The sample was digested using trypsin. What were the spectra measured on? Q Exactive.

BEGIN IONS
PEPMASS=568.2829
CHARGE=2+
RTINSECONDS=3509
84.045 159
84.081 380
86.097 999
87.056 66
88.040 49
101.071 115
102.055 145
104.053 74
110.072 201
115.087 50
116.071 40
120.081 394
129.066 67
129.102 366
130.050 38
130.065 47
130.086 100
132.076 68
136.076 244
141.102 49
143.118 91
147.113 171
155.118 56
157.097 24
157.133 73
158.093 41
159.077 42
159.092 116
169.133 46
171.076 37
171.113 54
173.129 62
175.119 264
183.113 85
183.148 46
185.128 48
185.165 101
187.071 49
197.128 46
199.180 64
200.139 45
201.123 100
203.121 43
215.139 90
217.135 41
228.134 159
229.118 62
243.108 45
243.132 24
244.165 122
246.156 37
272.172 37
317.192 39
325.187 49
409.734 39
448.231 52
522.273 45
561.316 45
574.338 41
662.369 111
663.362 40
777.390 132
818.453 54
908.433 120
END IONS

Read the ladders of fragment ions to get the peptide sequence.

The precursor is at m/z 568.2829, its charge is 2+, and its neutral mass is 1134.551 Da.

Here is the y series, read from the C-terminus and starting from water plus a proton (19.018):
y1 175.119: +156.101 = R
y2 246.156: +71.037 = A
y3 317.192: +71.036 = A
y4 448.231: +131.039 = M
y5 561.316: +113.085 = L/I
y6 662.369: +101.053 = T
y7 777.390: +115.021 = D
y8 908.433: +131.043 = M
MH+ exceeds the last y ion by 227.13, corresponding to a gap that fits A + R, or L/I + N, or Q + V (order open)

b ladder (N-terminus first), start = proton (1.007):
b 129.066: +128.059 = a gap that fits Q, or A + G (order open)
b 228.134: +99.068 = V

The steps fix <gap 128.059>VMDTLMAAR, where a mass stands for residues that they leave open. Each L may be isoleucine.

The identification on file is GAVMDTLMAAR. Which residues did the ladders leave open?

GA accounts for the 128.059 gap (calc. 128.059).
Total: 1134.553 Da calculated, 1134.551 Da from the precursor.

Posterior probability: 99%
Annotated peaks:
175.119 y1
246.156 y2
317.192 y3
448.231 y4
561.316 y5
662.369 y6
777.390 y7
908.433 y8
129.066 b2
228.134 b3
158.093 y1-NH3
101.071 a2
200.139 a3
86.097 L/I immonium
88.040 D immonium
104.053 M immonium